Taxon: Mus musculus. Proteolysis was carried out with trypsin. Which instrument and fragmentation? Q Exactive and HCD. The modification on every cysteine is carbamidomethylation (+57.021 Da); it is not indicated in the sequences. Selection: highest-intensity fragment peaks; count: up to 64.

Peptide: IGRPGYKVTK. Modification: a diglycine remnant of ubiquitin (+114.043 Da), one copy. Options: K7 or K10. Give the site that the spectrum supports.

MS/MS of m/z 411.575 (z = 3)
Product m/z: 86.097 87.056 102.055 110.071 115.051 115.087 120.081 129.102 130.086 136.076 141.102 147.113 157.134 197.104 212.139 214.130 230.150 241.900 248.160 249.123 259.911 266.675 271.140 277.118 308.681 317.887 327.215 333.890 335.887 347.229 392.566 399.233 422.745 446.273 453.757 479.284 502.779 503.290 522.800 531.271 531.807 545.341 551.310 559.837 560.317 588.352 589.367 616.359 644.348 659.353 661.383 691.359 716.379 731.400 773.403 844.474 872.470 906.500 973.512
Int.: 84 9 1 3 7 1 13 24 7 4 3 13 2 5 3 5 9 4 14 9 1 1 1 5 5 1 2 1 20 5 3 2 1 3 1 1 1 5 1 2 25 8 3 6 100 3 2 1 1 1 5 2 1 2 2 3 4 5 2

So it is K7: IGRPGYK(+114.04)VTK. For y1 at 147.113, y2 at 248.160 and y3 at 347.229, K7 gives a match and placement on K10 gives none.

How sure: 99%
Annotation:
y9++ 560.317
immonium L/I 86.097
y8++ 531.807
y1-H2O 129.102
y2 248.160
y1 147.113
y2-H2O 230.150
y1-NH3 130.086
y3 347.229
internal GR 214.130
y7 906.500
immonium Y 136.076
y9-H2O++ 551.310
y4 589.367
b3 327.215
internal PGYK(+114.04)V 659.353
y8-H2O++ 522.800
a6 616.359
b6 644.348
y7++ 453.757